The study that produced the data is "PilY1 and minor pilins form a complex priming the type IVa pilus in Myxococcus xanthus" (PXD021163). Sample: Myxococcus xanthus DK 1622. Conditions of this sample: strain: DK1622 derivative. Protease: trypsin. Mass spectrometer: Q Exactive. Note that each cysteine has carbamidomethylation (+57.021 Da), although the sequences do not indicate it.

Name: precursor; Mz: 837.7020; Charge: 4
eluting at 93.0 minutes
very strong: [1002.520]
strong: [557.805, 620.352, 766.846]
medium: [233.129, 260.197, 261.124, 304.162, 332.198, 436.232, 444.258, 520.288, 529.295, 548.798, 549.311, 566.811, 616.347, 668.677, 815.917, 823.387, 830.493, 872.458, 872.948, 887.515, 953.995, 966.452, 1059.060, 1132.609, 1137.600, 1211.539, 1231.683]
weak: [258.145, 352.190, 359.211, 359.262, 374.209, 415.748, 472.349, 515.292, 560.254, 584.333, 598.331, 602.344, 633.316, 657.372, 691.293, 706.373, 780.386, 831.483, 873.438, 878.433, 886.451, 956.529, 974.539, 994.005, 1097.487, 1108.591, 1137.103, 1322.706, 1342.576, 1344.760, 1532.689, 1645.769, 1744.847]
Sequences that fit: {"AGVHAIAPLGSTGVLPYLSDDEREQVAEIVIK": "leaning", "AGVHAIAPLGSTGVLPYLSDDEREQVAELVIK": "doubtful"}
I/L variants: identical fragment masses.
Peak identities, assuming the first: 233.13: int PY-CO | 258.15: int LGS | 260.20: y2 | 261.12: int PY | 359.21: b8^2 | 359.26: y3 | 374.21: int LPY | 415.75: b9^2 | 436.23: b5 | 444.26: b10^2 | 472.35: y4 | 529.30: b12-H2O^2 | 549.31: b6 | 557.81: b13-H2O^2 | 566.81: b13^2 | 584.33: y10-NH3^2 | 602.34: b7-H2O | 616.35: b14^2 | 620.35: b7 | 657.37: y11^2 | 668.68: y17^3 | 691.29: int PYLSDD | 706.37: y18^3 | 815.92: y14^2 | 830.49: b9 | 872.46: y15^2 | 887.52: b10 | 954.00: y16^2 | 956.53: b11-H2O | 974.54: b11 | 994.01: y17-NH3^2 | 1002.52: y17^2 | 1059.06: y18^2 | 1108.59: y19^2 | 1132.61: b13 | 1137.10: y20^2 | 1137.60: y20^2 iso1 | 1231.68: b14 | 1344.76: b15